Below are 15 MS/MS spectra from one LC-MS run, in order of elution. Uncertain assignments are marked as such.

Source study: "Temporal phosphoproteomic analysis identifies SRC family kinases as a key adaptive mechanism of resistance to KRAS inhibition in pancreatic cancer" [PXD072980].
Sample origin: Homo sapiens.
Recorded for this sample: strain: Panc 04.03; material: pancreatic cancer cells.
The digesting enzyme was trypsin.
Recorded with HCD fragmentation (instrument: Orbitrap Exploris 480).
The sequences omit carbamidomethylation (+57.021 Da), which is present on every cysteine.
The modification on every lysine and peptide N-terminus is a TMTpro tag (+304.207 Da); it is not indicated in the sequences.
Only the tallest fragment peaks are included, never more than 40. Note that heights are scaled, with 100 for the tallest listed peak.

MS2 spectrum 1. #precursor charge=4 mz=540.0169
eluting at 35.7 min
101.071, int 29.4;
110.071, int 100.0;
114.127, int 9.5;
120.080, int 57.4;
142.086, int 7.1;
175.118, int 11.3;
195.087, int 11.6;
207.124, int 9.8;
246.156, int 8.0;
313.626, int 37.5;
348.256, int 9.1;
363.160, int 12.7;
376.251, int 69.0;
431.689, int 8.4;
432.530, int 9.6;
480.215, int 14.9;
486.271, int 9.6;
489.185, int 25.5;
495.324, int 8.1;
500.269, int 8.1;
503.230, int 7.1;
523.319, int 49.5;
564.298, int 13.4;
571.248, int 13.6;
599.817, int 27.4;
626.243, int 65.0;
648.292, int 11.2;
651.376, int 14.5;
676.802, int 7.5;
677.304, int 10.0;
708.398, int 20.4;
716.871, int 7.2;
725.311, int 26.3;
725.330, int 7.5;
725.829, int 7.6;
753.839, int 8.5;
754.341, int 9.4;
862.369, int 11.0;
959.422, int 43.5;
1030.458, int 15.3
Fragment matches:
m/z 175.118: y1+
m/z 246.156: y2+
m/z 489.185: y3+
m/z 626.243: y4+
m/z 313.626: y4++
m/z 725.311: y5+
m/z 363.160: y5++
m/z 862.369: y6+
m/z 431.689: y6++
m/z 959.422: y7+
m/z 480.215: y7++
m/z 1030.458: y8+
m/z 648.292: y10++
m/z 432.530: y10+++
m/z 676.802: y11++
m/z 725.330: y12++
m/z 753.839: y13++
m/z 376.251: b1+
m/z 523.319: b2+
m/z 651.376: b3+
m/z 708.398: b4+
m/z 500.269: b7++
m/z 564.298: b8++
m/z 599.817: b9++
m/z 716.871: b11++
m/z 571.248: y9-NH3++
m/z 348.256: a1+
m/z 495.324: a2+
m/z 195.087: internal-GH
m/z 101.071: Q immonium
m/z 110.071: H immonium
m/z 120.080: F immonium
m/z 677.304: y11++ 13C
m/z 725.829: y12++ 13C
m/z 754.341: y13++ 13C
Sequence: AFQGPGHQAPHVHY[Phospho]AR
Estimated confidence: firm, 99%
Cleavages seen: 15 of 15 | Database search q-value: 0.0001 | Taxon: Homo sapiens

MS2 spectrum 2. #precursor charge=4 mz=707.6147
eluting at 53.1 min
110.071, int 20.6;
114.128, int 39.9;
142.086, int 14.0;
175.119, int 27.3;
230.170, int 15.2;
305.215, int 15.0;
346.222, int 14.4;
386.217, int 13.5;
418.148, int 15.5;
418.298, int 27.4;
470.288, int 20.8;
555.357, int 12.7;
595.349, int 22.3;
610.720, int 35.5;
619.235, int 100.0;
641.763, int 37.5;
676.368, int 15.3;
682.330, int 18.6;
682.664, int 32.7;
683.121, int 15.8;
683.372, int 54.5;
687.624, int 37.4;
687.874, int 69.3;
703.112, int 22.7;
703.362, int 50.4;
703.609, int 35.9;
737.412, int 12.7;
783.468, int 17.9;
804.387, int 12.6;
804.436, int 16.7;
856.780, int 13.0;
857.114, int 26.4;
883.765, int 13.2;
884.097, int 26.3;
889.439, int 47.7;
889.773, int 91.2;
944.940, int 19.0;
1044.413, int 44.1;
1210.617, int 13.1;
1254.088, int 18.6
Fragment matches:
m/z 175.119: y1+
m/z 418.148: y2+
m/z 1044.413: y8+
m/z 944.940: y13++
m/z 682.330: y14+++
m/z 418.298: b1+
m/z 555.357: b2+
m/z 783.468: b4+
m/z 470.288: b5++
m/z 676.368: b9++
m/z 595.349: b10+++
m/z 683.121: prec-H3PO4++++
m/z 703.112: prec-H2O++++
m/z 703.362: prec-NH3++++
m/z 110.071: H immonium
m/z 305.215: intact tag
m/z 682.664: y14+++ 13C
m/z 703.609: prec-NH3++++ 13C
Sequence: IHIDRGPEEKPAQESNY[Phospho]R
Estimated confidence: firm, 99%
Cleavages seen: 8 of 17 | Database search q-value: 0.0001 | Taxon: Homo sapiens

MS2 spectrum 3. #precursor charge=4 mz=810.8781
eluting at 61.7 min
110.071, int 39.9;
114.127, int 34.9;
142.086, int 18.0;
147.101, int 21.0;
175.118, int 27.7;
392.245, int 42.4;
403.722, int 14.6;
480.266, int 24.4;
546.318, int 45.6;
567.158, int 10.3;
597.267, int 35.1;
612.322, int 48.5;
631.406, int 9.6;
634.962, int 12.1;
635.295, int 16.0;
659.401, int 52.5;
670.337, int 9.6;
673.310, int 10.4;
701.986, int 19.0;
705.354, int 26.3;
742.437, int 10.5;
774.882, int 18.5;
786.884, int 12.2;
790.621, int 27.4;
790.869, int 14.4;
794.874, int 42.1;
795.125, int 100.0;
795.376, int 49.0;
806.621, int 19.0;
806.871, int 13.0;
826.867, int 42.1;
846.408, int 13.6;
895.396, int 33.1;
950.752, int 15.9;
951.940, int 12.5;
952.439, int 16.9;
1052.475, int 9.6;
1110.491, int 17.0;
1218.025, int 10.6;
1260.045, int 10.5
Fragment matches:
m/z 175.118: y1+
m/z 480.266: y4+
m/z 612.322: y10++
m/z 705.354: y12++
m/z 826.867: y13++
m/z 895.396: y14++
m/z 597.267: y14+++
m/z 951.940: y15++
m/z 634.962: y15+++
m/z 1052.475: y17++
m/z 701.986: y17+++
m/z 1218.025: y20++
m/z 392.245: b1+
m/z 546.318: b3+
m/z 659.401: b4+
m/z 794.874: b12++
m/z 742.437: b5-CH4SO+
m/z 631.406: a4+
m/z 806.621: prec-NH3++++
m/z 567.158: internal-HY[Phospho]AD
m/z 110.071: H immonium
m/z 635.295: y15+++ 13C
m/z 795.376: b12++ 13C
m/z 806.871: prec-NH3++++ 13C
m/z 952.439: y15++ 13C
Sequence: SPGLM[Oxidation]SEDSNLHY[Phospho]ADIQVCSRPHAR
Estimated confidence: firm, 99%
Cleavages seen: 12 of 24 | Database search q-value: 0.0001 | Taxon: Homo sapiens

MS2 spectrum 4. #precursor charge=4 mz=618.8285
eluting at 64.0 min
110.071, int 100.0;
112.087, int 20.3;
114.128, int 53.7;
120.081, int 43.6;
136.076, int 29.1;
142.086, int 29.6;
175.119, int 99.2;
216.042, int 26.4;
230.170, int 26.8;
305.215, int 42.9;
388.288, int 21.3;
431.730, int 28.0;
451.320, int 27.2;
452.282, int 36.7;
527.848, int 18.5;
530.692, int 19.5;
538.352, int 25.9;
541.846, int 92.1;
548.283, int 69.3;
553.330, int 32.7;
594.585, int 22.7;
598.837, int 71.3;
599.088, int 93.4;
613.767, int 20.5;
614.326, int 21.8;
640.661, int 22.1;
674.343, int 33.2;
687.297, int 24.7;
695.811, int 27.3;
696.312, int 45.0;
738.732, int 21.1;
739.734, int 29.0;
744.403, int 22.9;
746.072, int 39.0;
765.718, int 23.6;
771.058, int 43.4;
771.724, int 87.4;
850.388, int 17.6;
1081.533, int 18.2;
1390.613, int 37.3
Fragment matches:
m/z 175.119: y1+
m/z 548.283: y4+
m/z 431.730: y7++
m/z 1390.613: y11+
m/z 695.811: y11++
m/z 640.661: y13+++
m/z 674.343: y14+++
m/z 452.282: b1+
m/z 553.330: b2+
m/z 541.846: b4++
m/z 687.297: y11-NH3++
m/z 614.326: prec-H2O++++
m/z 112.087: R-NH3 immonium
m/z 120.081: F immonium
m/z 136.076: Y immonium
m/z 216.042: Y(ph) immonium
m/z 305.215: intact tag
m/z 696.312: y11++ 13C
Sequence: FTPKPY[Phospho]TSSARPFER
Estimated confidence: good, 85%
Cleavages seen: 6 of 14 | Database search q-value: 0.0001 | Taxon: Homo sapiens

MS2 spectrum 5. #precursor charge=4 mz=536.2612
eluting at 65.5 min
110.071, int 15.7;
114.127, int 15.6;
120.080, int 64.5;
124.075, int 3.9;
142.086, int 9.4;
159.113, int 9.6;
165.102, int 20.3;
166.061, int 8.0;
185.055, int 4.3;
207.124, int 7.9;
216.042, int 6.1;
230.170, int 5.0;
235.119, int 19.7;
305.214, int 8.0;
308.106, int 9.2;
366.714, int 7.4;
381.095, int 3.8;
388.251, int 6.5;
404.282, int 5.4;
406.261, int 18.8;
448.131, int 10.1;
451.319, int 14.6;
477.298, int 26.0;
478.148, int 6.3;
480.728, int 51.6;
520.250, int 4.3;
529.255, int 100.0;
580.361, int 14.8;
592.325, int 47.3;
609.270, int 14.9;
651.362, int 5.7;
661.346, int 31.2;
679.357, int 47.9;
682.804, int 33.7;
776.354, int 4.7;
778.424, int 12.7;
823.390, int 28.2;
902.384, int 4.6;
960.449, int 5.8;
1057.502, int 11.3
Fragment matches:
m/z 451.319: y1+
m/z 580.361: y2+
m/z 823.390: y3+
m/z 960.449: y4+
m/z 480.728: y4++
m/z 1057.502: y5+
m/z 529.255: y5++
m/z 609.270: y6++
m/z 682.804: y7++
m/z 406.261: b1+
m/z 477.298: b2+
m/z 592.325: b3+
m/z 679.357: b4+
m/z 778.424: b5+
m/z 520.250: y5-H2O++
m/z 661.346: b4-H2O+
m/z 651.362: a4+
m/z 207.124: internal-PH-CO
m/z 235.119: internal-PH
m/z 308.106: internal-FC
m/z 381.095: internal-HY[Phospho]
m/z 478.148: internal-PHY[Phospho]
m/z 110.071: H immonium
m/z 120.080: F immonium
m/z 216.042: Y(ph) immonium
m/z 305.214: intact tag
Sequence: TADSVFCPHY[Phospho]EK
Estimated confidence: firm, 99%
Cleavages seen: 11 of 11 | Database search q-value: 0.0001 | Taxon: Homo sapiens

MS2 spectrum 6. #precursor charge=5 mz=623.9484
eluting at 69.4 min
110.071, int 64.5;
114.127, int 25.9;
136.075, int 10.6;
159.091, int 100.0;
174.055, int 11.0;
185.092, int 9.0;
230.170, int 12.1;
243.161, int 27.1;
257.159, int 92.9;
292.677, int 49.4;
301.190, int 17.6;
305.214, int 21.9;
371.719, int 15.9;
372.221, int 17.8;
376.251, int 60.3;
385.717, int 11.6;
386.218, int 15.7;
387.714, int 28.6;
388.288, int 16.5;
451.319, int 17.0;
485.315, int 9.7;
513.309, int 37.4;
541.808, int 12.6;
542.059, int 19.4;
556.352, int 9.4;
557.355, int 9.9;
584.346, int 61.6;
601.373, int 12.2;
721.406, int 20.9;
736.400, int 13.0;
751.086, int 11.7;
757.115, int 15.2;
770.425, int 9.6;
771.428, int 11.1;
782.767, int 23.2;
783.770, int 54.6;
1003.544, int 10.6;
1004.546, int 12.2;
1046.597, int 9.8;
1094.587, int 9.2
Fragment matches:
m/z 451.319: y1+
m/z 721.406: y9+++
m/z 782.767: y11+++
m/z 376.251: b1+
m/z 513.309: b2+
m/z 257.159: b2++
m/z 584.346: b3+
m/z 292.677: b3++
m/z 770.425: b4+
m/z 385.717: b4++
m/z 485.315: a2+
m/z 556.352: a3+
m/z 185.092: internal-PS
m/z 110.071: H immonium
m/z 136.075: Y immonium
m/z 159.091: W immonium
m/z 305.214: intact tag
Sequence: AHAWPSPYKDY[Phospho]EVKK
Estimated confidence: tentative, 50%
Also possible: AHAWPSPY[Phospho]KDYEVKK (speculative, 30%); AHAWPS[Phospho]PYKDYEVKK (speculative, 10%)
Same sequence; the site is what is uncertain.
Taxon: Homo sapiens

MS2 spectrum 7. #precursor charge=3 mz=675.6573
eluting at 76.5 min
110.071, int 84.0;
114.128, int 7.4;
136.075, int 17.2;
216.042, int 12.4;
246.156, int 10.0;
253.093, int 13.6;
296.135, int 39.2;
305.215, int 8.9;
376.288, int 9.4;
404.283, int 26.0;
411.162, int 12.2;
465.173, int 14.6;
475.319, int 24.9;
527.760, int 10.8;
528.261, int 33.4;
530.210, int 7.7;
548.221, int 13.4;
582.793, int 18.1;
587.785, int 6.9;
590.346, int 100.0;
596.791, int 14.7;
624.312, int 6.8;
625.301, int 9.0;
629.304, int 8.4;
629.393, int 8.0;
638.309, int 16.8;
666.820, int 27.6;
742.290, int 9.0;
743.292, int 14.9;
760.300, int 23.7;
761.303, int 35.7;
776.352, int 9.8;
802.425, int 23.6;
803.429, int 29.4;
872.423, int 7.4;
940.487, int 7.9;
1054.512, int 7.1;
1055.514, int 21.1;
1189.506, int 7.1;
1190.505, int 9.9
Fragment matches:
m/z 246.156: y2+
m/z 776.352: y7+
m/z 404.283: b1+
m/z 475.319: b2+
m/z 629.393: b4+
m/z 872.423: b5+
m/z 376.288: a1+
m/z 136.075: Y immonium
m/z 216.042: Y(ph) immonium
m/z 305.215: intact tag
Sequence: VAPGY[Phospho]YTLTADQDAR
Estimated confidence: fair, 80%
Also possible: VAPGYY[Phospho]TLTADQDAR (speculative, 10%)
Same sequence; the site is what is uncertain.
Taxon: Homo sapiens

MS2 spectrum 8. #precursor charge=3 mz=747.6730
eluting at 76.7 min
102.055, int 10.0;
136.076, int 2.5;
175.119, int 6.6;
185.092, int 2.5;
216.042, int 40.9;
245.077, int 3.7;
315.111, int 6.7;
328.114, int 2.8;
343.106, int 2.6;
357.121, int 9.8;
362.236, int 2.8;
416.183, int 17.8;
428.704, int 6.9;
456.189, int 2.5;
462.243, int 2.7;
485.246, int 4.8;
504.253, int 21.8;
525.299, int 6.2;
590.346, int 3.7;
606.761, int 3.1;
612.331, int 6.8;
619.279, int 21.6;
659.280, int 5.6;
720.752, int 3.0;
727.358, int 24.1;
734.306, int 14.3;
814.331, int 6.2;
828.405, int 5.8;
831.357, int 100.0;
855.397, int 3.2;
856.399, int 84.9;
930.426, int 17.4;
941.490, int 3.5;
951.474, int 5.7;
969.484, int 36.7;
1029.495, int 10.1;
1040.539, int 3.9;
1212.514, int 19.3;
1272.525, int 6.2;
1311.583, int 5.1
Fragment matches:
m/z 175.119: y1+
m/z 504.253: y4+
m/z 619.279: y5+
m/z 734.306: y6+
m/z 831.357: y7+
m/z 416.183: y7++
m/z 930.426: y8+
m/z 1029.495: y9+
m/z 1272.525: y10+
m/z 362.236: b1+
m/z 525.299: b2+
m/z 612.331: b3+
m/z 727.358: b4+
m/z 856.399: b5+
m/z 969.484: b6+
m/z 1212.514: b7+
m/z 1311.583: b8+
m/z 814.331: y7-NH3+
m/z 951.474: b6-H2O+
m/z 828.405: a5+
m/z 941.490: a6+
m/z 245.077: internal-DE
m/z 315.111: internal-Y[Phospho]V-CO
m/z 328.114: internal-PDD
m/z 343.106: internal-Y[Phospho]V
m/z 357.121: internal-IY[Phospho]
m/z 456.189: internal-IY[Phospho]V
m/z 102.055: E immonium
m/z 136.076: Y immonium
m/z 216.042: Y(ph) immonium
Sequence: GYSDEIY[Phospho]VVPDDSQNR
Estimated confidence: firm, 99%
Cleavages seen: 13 of 15 | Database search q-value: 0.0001 | Taxon: Homo sapiens

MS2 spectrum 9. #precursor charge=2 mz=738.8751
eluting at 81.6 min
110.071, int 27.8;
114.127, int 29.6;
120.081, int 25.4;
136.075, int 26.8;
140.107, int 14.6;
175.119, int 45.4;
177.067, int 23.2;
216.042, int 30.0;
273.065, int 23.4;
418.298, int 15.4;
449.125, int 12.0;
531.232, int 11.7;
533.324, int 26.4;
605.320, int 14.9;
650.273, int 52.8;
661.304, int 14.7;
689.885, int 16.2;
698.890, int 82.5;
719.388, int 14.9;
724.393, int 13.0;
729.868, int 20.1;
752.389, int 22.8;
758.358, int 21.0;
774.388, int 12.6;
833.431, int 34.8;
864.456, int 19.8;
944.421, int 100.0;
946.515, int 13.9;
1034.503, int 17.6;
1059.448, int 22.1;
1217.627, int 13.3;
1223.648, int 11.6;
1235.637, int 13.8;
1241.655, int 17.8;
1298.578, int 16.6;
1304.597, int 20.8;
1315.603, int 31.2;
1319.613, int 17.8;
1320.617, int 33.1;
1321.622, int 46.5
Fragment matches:
m/z 175.119: y1+
m/z 531.232: y3+
m/z 758.358: y5+
m/z 944.421: y7+
m/z 1059.448: y8+
m/z 418.298: b1+
m/z 533.324: b2+
m/z 719.388: b4+
m/z 833.431: b5+
m/z 946.515: b6+
m/z 689.885: prec-H3PO4++
m/z 729.868: prec-H2O++
m/z 136.075: Y immonium
m/z 216.042: Y(ph) immonium
Sequence: LDGENIY[Phospho]IR
Estimated confidence: firm, 99%
Cleavages seen: 6 of 8 | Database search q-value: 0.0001 | Taxon: Homo sapiens

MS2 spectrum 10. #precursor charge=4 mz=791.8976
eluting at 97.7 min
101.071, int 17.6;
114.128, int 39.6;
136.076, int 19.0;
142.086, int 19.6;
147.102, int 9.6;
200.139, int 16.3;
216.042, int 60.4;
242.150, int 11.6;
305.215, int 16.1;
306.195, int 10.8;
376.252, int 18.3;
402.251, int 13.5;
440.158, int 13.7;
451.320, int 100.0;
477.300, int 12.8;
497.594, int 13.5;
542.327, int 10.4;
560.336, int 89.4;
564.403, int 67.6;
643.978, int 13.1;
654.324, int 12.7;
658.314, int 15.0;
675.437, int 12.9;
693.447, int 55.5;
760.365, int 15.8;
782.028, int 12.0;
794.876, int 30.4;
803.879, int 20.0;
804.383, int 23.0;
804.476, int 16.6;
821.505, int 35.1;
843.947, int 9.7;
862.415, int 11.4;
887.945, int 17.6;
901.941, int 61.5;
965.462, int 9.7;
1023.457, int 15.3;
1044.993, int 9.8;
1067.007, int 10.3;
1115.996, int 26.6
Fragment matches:
m/z 451.320: y1+
m/z 564.403: y2+
m/z 693.447: y3+
m/z 821.505: y4+
m/z 560.336: y7++
m/z 376.252: b1+
m/z 477.300: b2+
m/z 658.314: b3+
m/z 654.324: b9++
m/z 760.365: b11++
m/z 803.879: b12++
m/z 901.941: b14++
m/z 1023.457: b15++
m/z 1115.996: b17++
m/z 675.437: y3-H2O+
m/z 804.476: y4-NH3+
m/z 402.251: y4-H2O++
m/z 794.876: b12-H2O++
m/z 1067.007: b17-H3PO4++
m/z 242.150: internal-LQ
m/z 440.158: internal-PVY[Phospho]
m/z 101.071: Q immonium
m/z 136.076: Y immonium
m/z 216.042: Y(ph) immonium
m/z 305.215: intact tag
m/z 804.383: b12++ 13C
Sequence: ATT[Phospho]PPNQGRPDSPVY[Phospho]ANLQELK
Estimated confidence: good, 90%
Also possible: ATT[Phospho]PPNQGRPDS[Phospho]PVYANLQELK (speculative, 10%)
Same sequence; the site is what is uncertain.
Cleavages seen: 13 of 21 | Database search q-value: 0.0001 | Taxon: Homo sapiens

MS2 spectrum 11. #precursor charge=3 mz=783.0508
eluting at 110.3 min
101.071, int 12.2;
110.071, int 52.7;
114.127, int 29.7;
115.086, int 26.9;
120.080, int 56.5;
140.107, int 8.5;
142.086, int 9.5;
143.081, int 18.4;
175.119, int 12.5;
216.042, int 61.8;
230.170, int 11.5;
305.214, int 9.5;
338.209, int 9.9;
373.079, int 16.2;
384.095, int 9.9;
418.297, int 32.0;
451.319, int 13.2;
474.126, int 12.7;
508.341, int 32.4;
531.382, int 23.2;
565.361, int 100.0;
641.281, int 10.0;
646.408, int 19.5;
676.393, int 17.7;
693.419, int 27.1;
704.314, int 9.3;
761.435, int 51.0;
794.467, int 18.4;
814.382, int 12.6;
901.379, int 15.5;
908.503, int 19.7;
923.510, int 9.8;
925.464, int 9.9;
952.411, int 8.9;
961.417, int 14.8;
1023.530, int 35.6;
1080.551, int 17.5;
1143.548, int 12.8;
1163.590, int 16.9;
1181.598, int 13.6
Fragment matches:
m/z 451.319: y1+
m/z 508.341: y2+
m/z 565.361: y3+
m/z 693.419: y4+
m/z 794.467: y5+
m/z 923.510: y6+
m/z 418.297: b1+
m/z 531.382: b2+
m/z 646.408: b3+
m/z 761.435: b4+
m/z 908.503: b5+
m/z 1023.530: b6+
m/z 1080.551: b7+
m/z 1181.598: b8+
m/z 676.393: y4-NH3+
m/z 1163.590: b8-H2O+
m/z 373.079: internal-Y[Phospho]E
m/z 474.126: internal-TY[Phospho]E
m/z 101.071: Q immonium
m/z 120.080: F immonium
m/z 216.042: Y(ph) immonium
m/z 305.214: intact tag
Sequence: LLDDFDGTY[Phospho]ETQGGK
Estimated confidence: firm, 98%
Cleavages seen: 14 of 14 | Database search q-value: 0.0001 | Taxon: Homo sapiens

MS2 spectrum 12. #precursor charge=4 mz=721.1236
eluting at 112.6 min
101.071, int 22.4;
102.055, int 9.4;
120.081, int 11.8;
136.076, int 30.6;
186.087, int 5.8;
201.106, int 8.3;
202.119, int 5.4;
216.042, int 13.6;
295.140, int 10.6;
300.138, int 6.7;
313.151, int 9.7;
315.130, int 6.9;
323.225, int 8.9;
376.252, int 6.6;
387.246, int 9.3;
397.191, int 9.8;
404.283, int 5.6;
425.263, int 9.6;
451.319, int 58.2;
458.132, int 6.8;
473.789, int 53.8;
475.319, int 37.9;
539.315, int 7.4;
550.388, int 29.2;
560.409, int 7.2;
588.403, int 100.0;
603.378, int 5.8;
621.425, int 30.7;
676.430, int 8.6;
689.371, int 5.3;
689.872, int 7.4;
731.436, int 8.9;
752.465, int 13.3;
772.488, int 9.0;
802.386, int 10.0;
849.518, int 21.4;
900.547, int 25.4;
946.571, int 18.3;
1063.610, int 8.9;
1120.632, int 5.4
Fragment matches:
m/z 451.319: y1+
m/z 550.388: y2+
m/z 621.425: y3+
m/z 752.465: y4+
m/z 849.518: y5+
m/z 425.263: y5++
m/z 946.571: y6+
m/z 473.789: y6++
m/z 475.319: b2+
m/z 588.403: b3+
m/z 772.488: b5+
m/z 900.547: b6+
m/z 1063.610: b7+
m/z 1120.632: b8+
m/z 560.409: a3+
m/z 186.087: internal-GQ
m/z 295.140: internal-PSQ-H2O
m/z 300.138: internal-PMA
m/z 313.151: internal-PSQ
m/z 315.130: internal-GQE
m/z 397.191: internal-PPMA
m/z 458.132: internal-VY[Phospho]D
m/z 101.071: Q immonium
m/z 102.055: E immonium
m/z 136.076: Y immonium
m/z 216.042: Y(ph) immonium
Sequence: GLLPSQYGQEVY[Phospho]DTPPMAVK
Estimated confidence: good, 85%
Also possible: GLLPSQYGQEVYDT[Phospho]PPMAVK (speculative, 15%)
Same sequence; the site is what is uncertain.
Cleavages seen: 12 of 19 | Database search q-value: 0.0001 | Taxon: Homo sapiens

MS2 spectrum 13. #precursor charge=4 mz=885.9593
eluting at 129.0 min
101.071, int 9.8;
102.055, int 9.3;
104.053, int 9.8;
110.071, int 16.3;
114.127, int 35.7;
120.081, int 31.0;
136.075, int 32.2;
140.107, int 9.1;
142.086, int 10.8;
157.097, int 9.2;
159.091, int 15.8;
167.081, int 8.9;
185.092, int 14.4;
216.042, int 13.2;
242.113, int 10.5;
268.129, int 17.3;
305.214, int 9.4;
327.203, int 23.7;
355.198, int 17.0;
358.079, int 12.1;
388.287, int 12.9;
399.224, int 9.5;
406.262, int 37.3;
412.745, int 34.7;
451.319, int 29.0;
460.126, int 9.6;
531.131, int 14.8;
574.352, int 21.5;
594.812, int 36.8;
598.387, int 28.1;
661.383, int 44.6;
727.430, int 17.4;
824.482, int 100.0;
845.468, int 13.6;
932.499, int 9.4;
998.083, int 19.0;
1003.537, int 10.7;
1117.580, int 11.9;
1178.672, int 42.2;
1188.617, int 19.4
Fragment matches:
m/z 451.319: y1+
m/z 598.387: y2+
m/z 727.430: y3+
m/z 824.482: y4+
m/z 412.745: y4++
m/z 1178.672: y8+
m/z 406.262: b1+
m/z 574.352: b3+
m/z 661.383: b4+
m/z 845.468: b6+
m/z 932.499: b7+
m/z 1003.537: b8+
m/z 1117.580: b9+
m/z 1188.617: b10+
m/z 157.097: internal-SP-CO
m/z 167.081: internal-SP-H2O
m/z 185.092: internal-SP
m/z 242.113: internal-PSG
m/z 355.198: internal-PSGL
m/z 399.224: internal-PSTL
m/z 102.055: E immonium
m/z 120.081: F immonium
m/z 136.075: Y immonium
m/z 216.042: Y(ph) immonium
m/z 305.214: intact tag
Sequence: TPASPSSANAFY[Phospho]SLSPSTLVPSGLPEFK
Estimated confidence: tentative, 45%
Also possible: TPASPSSANAFYSLS[Phospho]PSTLVPSGLPEFK (speculative, 25%); TPASPSSANAFYS[Phospho]LSPSTLVPSGLPEFK (speculative, 5%); TPASPSSANAFYSLSPST[Phospho]LVPSGLPEFK (speculative, 5%)
Same sequence; the site is what is uncertain.
Taxon: Homo sapiens

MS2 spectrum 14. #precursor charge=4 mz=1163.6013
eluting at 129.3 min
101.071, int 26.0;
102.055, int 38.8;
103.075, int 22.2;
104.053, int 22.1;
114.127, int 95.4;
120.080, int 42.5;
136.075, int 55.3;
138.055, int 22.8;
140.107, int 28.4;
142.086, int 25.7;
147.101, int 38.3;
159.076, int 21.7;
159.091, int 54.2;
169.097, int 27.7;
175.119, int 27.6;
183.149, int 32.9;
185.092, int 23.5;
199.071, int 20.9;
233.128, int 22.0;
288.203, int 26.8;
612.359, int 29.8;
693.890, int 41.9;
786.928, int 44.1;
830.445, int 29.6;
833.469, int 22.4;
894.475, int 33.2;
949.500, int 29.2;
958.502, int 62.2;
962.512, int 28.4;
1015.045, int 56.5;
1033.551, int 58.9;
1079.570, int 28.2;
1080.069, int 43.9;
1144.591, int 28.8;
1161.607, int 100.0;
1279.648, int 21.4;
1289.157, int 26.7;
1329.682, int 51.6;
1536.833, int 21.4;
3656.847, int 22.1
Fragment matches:
m/z 175.119: y1+
m/z 288.203: y2+
m/z 833.469: y7+
m/z 962.512: y8+
m/z 1033.551: y9+
m/z 1161.607: y11+
m/z 612.359: b5++
m/z 693.890: b6++
m/z 786.928: b7++
m/z 830.445: b8++
m/z 894.475: b9++
m/z 958.502: b10++
m/z 1015.045: b11++
m/z 1079.570: b12++
m/z 1144.591: y11-NH3+
m/z 1080.069: y21-H2O++
m/z 949.500: b10-H2O++
m/z 1279.648: b16-H2O++
m/z 1329.682: b17-NH3++
m/z 159.076: internal-SA
m/z 101.071: Q immonium
m/z 102.055: E immonium
m/z 136.075: Y immonium
m/z 159.091: W immonium
Sequence: EELDKYWSQQIEESTTVVTTQSAEVGAAETTLTELR
Estimated confidence: good, 90%
Cleavages seen: 14 of 35 | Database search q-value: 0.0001 | Taxon: Homo sapiens

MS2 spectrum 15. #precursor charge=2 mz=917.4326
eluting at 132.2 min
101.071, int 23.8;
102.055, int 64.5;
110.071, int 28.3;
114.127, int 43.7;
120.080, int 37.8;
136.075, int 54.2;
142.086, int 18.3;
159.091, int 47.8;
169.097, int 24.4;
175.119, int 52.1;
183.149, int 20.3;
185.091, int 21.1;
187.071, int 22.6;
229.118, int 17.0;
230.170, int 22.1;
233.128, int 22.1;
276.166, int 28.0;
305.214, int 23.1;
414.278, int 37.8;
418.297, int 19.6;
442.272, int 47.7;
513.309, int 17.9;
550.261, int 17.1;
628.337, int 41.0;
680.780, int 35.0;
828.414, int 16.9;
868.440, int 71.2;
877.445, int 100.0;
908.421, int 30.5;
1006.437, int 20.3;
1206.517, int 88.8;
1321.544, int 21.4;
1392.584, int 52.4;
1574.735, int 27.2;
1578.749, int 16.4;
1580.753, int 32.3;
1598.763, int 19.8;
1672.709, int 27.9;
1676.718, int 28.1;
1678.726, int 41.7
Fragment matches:
m/z 175.119: y1+
m/z 276.166: y2+
m/z 1006.437: y8+
m/z 1206.517: y10+
m/z 1321.544: y11+
m/z 1392.584: y12+
m/z 442.272: b1+
m/z 513.309: b2+
m/z 628.337: b3+
m/z 828.414: b5+
m/z 680.780: b9++
m/z 550.261: b8-H2O++
m/z 414.278: a1+
m/z 868.440: prec-H3PO4++
m/z 908.421: prec-H2O++
m/z 187.071: internal-AD
m/z 102.055: E immonium
m/z 110.071: H immonium
m/z 136.075: Y immonium
m/z 305.214: intact tag
Sequence: HADAEMTGY[Phospho]VVTR
Estimated confidence: firm, 99%
Cleavages seen: 7 of 12 | Taxon: Homo sapiens